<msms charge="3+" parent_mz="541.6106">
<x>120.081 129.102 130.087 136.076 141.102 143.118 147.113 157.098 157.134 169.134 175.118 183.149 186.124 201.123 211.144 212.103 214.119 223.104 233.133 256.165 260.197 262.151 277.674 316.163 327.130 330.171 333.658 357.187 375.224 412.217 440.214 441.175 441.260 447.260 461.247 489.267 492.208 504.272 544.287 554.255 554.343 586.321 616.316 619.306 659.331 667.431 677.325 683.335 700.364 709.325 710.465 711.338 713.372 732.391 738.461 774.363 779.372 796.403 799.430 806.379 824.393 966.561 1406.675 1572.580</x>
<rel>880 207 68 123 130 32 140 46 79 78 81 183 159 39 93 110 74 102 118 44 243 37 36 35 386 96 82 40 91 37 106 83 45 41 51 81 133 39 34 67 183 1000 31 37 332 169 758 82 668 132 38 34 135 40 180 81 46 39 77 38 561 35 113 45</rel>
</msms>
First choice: (+57.02)-KFGATDFVNPNDLK
Est. probability: 80%
Not ruled out: K(+57.02)FGATDFVNPNDLK (confidence 10%)
Precursor neutral mass: 1621.810 Da
Peak identities under the best match: 120.081 [F immonium] | 129.102 [y1-H2O] | 130.087 [y1-NH3] | 147.113 [y1] | 186.124 [b1] | 212.103 [internal NP] | 214.119 [internal VN] | 260.197 [y2] | 316.163 [b2-NH3] | 327.130 [internal PND] | 375.224 [y3] | 440.214 [internal PNDL] | 441.175 [internal NPND] | 461.247 [b4] | 489.267 [y4] | 544.287 [b5-H2O] | 586.321 [y5] | 677.325 [b6] | 683.335 [y6-NH3] | 700.364 [y6] | 796.403 [a7] | 799.430 [y7] | 806.379 [b7-H2O] | 824.393 [b7]

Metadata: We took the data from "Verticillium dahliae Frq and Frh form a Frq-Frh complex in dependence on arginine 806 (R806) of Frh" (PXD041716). Taxonomy: Verticillium dahliae JR2. The study tests whether the clock proteins Frq and Frh of the plant pathogenic fungus Verticillium dahliae form a complex, and whether this depends on arginine 806 of Frh. GFP pull-downs from strains expressing Frh-GFP or Frh(R806H)-GFP were compared with a wild-type control carrying free GFP, in three biological replicates. Sample conditions: strain: JR2; material: mycelium; medium: simulated xylem medium; time: 2 days; extract: GFP pull-down eluate. The digest was prepared with trypsin. Run on Q Exactive HF. Fragments with a clear isotope pattern were recalculated as singly charged ions.